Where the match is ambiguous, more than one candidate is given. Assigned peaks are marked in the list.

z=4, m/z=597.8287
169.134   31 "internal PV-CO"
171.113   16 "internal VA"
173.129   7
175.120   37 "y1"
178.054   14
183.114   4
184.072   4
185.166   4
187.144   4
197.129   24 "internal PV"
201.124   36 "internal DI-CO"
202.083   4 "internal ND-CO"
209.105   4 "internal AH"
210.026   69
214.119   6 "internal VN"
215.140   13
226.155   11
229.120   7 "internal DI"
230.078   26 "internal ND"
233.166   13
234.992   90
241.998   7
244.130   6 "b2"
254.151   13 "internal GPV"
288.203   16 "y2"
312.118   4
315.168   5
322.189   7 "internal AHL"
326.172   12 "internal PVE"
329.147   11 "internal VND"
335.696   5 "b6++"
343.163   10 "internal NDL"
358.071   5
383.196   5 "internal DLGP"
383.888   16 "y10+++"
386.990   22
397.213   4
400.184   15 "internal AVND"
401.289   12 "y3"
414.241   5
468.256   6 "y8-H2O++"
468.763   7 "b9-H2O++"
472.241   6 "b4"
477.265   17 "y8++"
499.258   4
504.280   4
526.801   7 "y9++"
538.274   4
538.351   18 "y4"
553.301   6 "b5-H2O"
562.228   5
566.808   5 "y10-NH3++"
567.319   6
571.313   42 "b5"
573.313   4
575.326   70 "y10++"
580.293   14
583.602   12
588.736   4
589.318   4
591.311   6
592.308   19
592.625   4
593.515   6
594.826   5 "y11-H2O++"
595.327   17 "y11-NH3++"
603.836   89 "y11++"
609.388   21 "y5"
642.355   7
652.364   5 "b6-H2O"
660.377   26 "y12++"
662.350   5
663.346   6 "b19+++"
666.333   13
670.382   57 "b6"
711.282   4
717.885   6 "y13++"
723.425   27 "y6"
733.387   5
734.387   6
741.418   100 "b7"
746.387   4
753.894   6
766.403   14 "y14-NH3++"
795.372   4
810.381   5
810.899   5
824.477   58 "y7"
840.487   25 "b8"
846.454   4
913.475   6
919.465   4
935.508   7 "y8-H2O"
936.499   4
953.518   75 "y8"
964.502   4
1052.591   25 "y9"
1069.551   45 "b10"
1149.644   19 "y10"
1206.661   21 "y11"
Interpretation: KDIDVVAVNDLGPVETNAHLLR (very high)
Modifications: none | Formula: C104H174N30O34 | Calculated mass: 2387.2809 Da | Mass error: +2.0 ppm | Matched intensity: 71% | Cleavages seen: 19 of 21 | Precursor neutral mass: 2387.286 Da

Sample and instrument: Proteolytic enzyme: trypsin. For these measurements the instrument was Q Exactive.